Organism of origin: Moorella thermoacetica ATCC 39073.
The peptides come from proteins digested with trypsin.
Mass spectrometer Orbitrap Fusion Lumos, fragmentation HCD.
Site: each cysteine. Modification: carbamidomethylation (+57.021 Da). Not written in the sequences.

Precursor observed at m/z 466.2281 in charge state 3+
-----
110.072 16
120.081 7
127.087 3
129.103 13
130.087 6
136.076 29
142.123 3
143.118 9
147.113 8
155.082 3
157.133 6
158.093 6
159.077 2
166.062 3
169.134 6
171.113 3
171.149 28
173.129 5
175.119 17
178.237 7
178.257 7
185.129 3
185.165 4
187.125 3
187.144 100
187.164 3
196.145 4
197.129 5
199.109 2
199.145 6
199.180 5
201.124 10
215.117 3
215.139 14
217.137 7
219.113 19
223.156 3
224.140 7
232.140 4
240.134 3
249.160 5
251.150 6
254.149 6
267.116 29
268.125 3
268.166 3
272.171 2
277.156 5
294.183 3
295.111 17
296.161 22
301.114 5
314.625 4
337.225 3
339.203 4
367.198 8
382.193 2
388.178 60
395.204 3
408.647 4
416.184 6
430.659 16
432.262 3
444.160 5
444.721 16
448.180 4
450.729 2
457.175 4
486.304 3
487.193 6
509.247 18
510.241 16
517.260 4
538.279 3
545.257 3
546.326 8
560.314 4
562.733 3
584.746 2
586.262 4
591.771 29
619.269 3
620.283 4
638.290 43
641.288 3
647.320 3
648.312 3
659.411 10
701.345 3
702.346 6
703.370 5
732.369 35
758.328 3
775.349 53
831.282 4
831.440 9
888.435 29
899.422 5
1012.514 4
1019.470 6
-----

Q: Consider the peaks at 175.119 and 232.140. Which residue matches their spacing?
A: The match is glycine (G): gap 57.021, residue mass 57.021.

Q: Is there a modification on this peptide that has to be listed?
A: Negative.

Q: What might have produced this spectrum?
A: TLYMIHENYGR
Certainty: 0.99

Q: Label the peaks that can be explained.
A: 175.119 y1, 232.140 y2, 395.204 y3, 638.290 y5, 775.349 y6, 388.178 y6^2, 1019.470 y8, 510.241 y8^2, 591.771 y9^2, 648.312 y10^2, 215.139 b2, 509.247 b4, 888.435 b7, 444.721 b7^2, 158.093 y1-NH3, 215.117 y2-NH3, 620.283 y5-H2O, 758.328 y6-NH3, 197.129 b2-H2O, 187.144 a2, 223.156 internal IH-CO, 249.160 internal LY-CO, 251.150 internal IH, 267.116 internal YM-CO, 277.156 internal LY, 295.111 internal YM, 382.193 internal MIH, 545.257 internal YMIH, 110.072 immonium H, 136.076 immonium Y

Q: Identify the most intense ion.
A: The peak at m/z 187.144 is the ion a2, which here means the first 2 residues (TL), charge 1+, minus CO.

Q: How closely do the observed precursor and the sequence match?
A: Using the theoretical m/z of 466.2274, one obtains an error of +1.4 ppm.

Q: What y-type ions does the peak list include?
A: y1, y2, y3, y5, y6, y8, y9 and y10.